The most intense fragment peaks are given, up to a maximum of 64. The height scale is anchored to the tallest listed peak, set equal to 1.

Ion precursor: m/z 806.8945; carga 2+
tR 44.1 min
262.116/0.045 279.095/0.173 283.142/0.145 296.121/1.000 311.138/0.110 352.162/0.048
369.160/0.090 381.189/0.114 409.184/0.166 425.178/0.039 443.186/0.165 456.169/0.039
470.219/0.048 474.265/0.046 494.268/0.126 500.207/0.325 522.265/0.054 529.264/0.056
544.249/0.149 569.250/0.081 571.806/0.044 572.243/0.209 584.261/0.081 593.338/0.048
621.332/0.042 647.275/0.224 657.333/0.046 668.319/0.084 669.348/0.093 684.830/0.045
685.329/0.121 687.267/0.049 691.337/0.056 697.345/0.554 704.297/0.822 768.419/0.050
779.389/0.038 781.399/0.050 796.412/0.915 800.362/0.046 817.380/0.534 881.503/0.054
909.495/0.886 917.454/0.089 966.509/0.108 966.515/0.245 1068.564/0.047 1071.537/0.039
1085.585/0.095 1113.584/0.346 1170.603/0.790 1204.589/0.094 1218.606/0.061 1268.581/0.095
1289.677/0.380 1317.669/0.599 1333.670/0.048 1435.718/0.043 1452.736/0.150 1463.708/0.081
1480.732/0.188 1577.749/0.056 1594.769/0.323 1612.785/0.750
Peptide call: KPDENIVLGFGFYN
Conf.: 0.99
Modifications: none
Calculated mass: 1611.7933 Da
Mass error: -11.7 ppm
Intensity explained: 82%
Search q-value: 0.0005
From protein: Laccase BP76 (A0A0S3AND7)
Position in protein: 427-440
Specificity: one end was not made by the enzyme
Residues the ladder does not order: K1-E4
Peak assignments:
* 262.12 = GFG internal
* 279.10 = y2-NH3
* 283.14 = FY-CO internal
* 296.12 = y2
* 311.14 = FY internal
* 352.16 = FGF internal
* 409.18 = GFGF internal
* 425.18 = y3-H2O
* 443.19 = y3
* 456.17 = PDEN internal
* 470.22 = b4
* 500.21 = y4
* 569.25 = PDENI internal
* 584.26 = b5
* 647.28 = y5
* 668.32 = PDENIV internal
* 669.35 = a6
* 687.27 = y6-NH3
* 697.35 = b6
* 704.30 = y6
* 768.42 = a7
* 779.39 = b7-NH3
* 796.41 = b7
* 817.38 = y7
* 881.50 = a8
* 909.50 = b8
* 966.52 = b9
* 1085.59 = a10
* 1113.58 = b10
* 1170.60 = b11
* 1289.68 = a12
* 1317.67 = b12
* 1452.74 = a13
* 1463.71 = b13-NH3
* 1480.73 = b13
* 1612.79 = precursor

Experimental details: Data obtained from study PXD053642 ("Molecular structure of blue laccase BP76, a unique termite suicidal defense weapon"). The biological material was derived from Neocapritermes taracua. Conditions of this sample: material: purified blue laccase BP76 protein; extract: LysC and trypsin digest. Cleavage enzyme: trypsin. Acquisition was done on timsTOF SCP.